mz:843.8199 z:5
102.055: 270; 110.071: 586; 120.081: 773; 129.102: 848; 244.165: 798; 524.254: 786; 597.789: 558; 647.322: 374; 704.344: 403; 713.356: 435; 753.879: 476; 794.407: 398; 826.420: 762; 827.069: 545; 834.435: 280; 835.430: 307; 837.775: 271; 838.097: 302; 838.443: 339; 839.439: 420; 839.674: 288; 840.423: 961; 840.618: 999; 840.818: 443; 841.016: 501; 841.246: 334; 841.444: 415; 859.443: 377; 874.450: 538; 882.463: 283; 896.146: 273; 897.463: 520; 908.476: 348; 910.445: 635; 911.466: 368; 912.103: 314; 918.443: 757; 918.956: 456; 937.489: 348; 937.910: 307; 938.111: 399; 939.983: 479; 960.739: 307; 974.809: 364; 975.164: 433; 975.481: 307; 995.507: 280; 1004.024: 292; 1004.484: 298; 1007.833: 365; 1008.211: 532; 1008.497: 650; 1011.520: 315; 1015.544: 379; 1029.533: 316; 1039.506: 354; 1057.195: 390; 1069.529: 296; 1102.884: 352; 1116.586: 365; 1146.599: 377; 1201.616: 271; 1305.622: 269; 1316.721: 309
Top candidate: RADGSYIFHFVNVVDDIEMKMTHVIRGEDHIMNTPK (fairly confident)
Chemical formula: C185H288N52O55S3 | Monoisotopic mass: 4214.0500 Da | Explained intensity: 51% | Bonds covered: 13 of 35 | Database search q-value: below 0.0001 | Source protein: Glutamate--tRNA ligase (gltX, B2UN91) | Taxon: Akkermansia muciniphila | Order not fixed by the main ion series: R1-F8, I17-E18, T22-T34, P35-K36
Fragment annotation:
imm(E): 102.055
imm(H): 110.071
imm(F): 120.081
y1-H2O+: 129.102
y2+: 244.165
b9++: 524.254
b10++: 597.789
b11++: 647.322
b12++: 704.344
y18+++: 713.356
b13++: 753.879
b14-H2O++: 794.407
precursor-NH3^5: 840.423
precursor-NH3^5 iso1: 840.618
precursor-NH3^5 iso2: 840.818
precursor-NH3^5 iso3: 841.016
y15++: 874.450
b8+: 910.445
b16++: 918.443
y16++: 939.983
y25+++: 974.809
y17-NH3++: 995.507
y17++: 1004.024
y26+++: 1007.833
b18++: 1039.506
y18++: 1069.529
y22++: 1305.622

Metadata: The analysed material came from Akkermansia muciniphila ATCC BAA-835. The sample: strain: MucT (ATCC BAA-835); material: cells; medium: basal medium; treatment: vehicle control; time: 21 h. Protease for the digest: trypsin. Acquisition: HCD on Orbitrap Exploris 480.